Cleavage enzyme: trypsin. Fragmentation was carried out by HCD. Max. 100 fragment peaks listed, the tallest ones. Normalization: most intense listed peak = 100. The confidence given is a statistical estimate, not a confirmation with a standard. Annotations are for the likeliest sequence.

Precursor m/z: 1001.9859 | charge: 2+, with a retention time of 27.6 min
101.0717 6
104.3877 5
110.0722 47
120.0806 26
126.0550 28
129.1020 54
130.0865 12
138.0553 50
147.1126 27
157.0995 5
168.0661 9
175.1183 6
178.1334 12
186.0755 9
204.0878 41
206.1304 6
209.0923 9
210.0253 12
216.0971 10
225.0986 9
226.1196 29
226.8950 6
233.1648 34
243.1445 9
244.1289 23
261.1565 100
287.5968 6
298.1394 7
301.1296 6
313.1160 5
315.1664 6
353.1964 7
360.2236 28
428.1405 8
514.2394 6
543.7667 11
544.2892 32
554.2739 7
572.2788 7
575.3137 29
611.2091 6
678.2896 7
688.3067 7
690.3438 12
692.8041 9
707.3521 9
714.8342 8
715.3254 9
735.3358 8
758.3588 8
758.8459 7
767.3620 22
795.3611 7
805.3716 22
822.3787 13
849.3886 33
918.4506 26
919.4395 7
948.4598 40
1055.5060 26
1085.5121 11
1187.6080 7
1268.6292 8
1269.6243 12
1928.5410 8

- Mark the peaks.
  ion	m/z
immonium Q	101.0717
immonium H	110.0722
immonium F	120.0806
y1-H2O	129.1020
y1-NH3	130.0865
y1	147.1126
internal SQ	216.0971
internal SH	225.0986
a2	233.1648
b2-H2O	243.1445
y2-NH3	244.1289
b2	261.1565
internal HY	301.1296
internal SQV	315.1664
y3	360.2236
internal HYNV	514.2394
a5	544.2892
b5-H2O	554.2739
b5	572.2788
y5	575.3137
y6	690.3438
y12-H2O 2+	707.3521
b12 2+	714.8342
b6	735.3358
b13 2+	758.3588
y7	805.3716
b14 2+	822.3787
b7	849.3886
y8	918.4506
b8	948.4598
y9	1055.5060
b9	1085.5121
y11	1268.6292
y11 M+1	1269.6243

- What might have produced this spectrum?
  LFSSHYNVHIDDSQVNK
Confidence in the match: 99%

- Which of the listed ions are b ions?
  b2, b5, b6, b7, b8, b9, b12, b13 and b14.

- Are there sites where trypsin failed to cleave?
  Zero.